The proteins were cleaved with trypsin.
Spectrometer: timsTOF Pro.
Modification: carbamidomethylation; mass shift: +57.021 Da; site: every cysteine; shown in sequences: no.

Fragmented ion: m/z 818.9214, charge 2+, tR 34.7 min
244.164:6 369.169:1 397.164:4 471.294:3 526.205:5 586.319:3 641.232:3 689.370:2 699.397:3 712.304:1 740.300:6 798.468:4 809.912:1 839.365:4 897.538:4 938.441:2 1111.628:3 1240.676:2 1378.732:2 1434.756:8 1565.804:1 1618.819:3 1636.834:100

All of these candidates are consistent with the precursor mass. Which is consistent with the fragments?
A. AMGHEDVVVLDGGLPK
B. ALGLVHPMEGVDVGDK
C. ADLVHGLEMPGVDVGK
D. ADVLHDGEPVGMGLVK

Select A (AMGHEDVVVLDGGLPK). The number of matched b and y ions is 17 for A, 1 for B, 1 for C and 1 for D.

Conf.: confident, 99%
Peak annotations: 244.164 y2; 369.169 a4; 397.164 b4; 471.294 y5; 526.205 b5; 586.319 y6; 641.232 b6; 689.370 y13 2+; 699.397 y7; 712.304 a7; 740.300 b7; 798.468 y8; 809.912 parent-H2O 2+; 839.365 b8; 897.538 y9; 938.441 b9; 1111.628 y11; 1240.676 y12; 1434.756 y14; 1565.804 y15; 1636.834 parent